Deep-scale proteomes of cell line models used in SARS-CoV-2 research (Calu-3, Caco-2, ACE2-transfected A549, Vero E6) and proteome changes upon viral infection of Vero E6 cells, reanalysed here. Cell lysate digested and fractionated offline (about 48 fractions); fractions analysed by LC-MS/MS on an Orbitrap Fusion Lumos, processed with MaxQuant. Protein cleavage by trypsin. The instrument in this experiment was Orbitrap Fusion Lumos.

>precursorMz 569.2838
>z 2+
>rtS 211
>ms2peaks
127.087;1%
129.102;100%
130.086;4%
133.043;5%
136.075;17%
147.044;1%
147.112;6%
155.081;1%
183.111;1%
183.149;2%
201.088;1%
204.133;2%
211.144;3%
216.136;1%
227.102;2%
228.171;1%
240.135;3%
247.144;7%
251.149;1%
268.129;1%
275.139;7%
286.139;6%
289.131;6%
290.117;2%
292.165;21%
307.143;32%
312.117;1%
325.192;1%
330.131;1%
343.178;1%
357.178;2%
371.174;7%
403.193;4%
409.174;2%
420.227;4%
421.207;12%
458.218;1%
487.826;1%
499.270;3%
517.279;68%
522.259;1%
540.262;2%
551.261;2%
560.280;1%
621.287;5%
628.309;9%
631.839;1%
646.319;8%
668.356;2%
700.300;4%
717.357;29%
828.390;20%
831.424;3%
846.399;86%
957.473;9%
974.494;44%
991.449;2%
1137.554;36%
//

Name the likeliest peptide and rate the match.
YKEAEPLC[Carbamidomethyl]K, very high

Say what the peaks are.
129.102 y1-18
130.086 y1-17
133.043 imm. C(cam)
136.075 imm. Y
147.112 y1
183.149 int(PL-28)
201.088 int(EA)
211.144 int(PL)
227.102 int(EP)
275.139 b2-17
289.131 y2-18
290.117 y2-17
292.165 b2
307.143 y2
312.117 int(EAE-18)
330.131 int(EAE)
371.174 int(PLC[Carbamidomethyl])
403.193 b3-18
420.227 y3
421.207 b3
499.270 y4-18
517.279 y4
560.280 prec-18(2+)
621.287 b5
628.309 y5-18
646.319 y5
717.357 y6
828.390 y7-18
831.424 b7
846.399 y7
957.473 y8-17
974.494 y8
991.449 b8
1137.554 prec

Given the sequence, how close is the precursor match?
Using the theoretical m/z of 569.2841, one obtains an error of -0.5 ppm.

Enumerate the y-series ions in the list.
y1, y2, y3, y4, y5, y6, y7 and y8.